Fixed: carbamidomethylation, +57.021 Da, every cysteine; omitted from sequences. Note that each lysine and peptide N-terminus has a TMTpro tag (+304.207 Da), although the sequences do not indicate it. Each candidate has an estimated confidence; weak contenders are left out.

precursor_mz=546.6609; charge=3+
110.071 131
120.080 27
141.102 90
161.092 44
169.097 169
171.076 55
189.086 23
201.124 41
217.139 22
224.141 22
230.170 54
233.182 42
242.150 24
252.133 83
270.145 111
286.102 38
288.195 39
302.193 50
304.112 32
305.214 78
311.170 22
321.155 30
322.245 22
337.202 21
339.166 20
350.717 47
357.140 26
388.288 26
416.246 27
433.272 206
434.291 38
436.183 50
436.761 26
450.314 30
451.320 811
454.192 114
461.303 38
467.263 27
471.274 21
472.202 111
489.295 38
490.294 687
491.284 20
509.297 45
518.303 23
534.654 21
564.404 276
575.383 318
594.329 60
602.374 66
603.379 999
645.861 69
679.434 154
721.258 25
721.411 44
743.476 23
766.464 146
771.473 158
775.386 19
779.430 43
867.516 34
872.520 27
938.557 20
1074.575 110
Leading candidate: QGLPATSDIK
Est. probability: 99%
Modified residues: only the fixed ones
Chemical formula: C60[13C]14H126N14[15N]4O22
Cleavages seen: 9 of 9
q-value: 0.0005
Protein: Phospholipid-transporting ATPase IA (ATP8A1, Q9Y2Q0)
Species: Homo sapiens
Measured neutral mass: 1636.961 Da
Order not shown by the fragments: none
Fragment matches: internal PA-CO (141.102), internal TS-CO (161.092), internal PA (169.097), internal TS-H2O (171.076), internal TS (189.086), internal PAT-H2O (252.133), internal PAT (270.145), internal TSD-H2O (286.102), internal TSD (304.112), tag ion (305.214), b1 (433.272), y1-NH3 (434.291), y1 (451.320), internal PATSD (472.202), b2 (490.294), y7-H2O^2+ (509.297), y7^2+ (518.303), y2 (564.404), a3 (575.383), b3 (603.379), y3 (679.434), a5 (743.476), y4 (766.464), b5 (771.473), y5 (867.516), b6 (872.520), y6 (938.557), b8 (1074.575)

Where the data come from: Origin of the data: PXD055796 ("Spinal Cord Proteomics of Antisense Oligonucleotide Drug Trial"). The sample was sourced from Homo sapiens. Sample conditions: run type: fraction series; material: spinal cord tissue; extract: high-pH reversed-phase peptide fraction; fraction: 86. The peptides come from proteins digested with trypsin. The instrument was Orbitrap Astral, and the fragmentation method was HCD.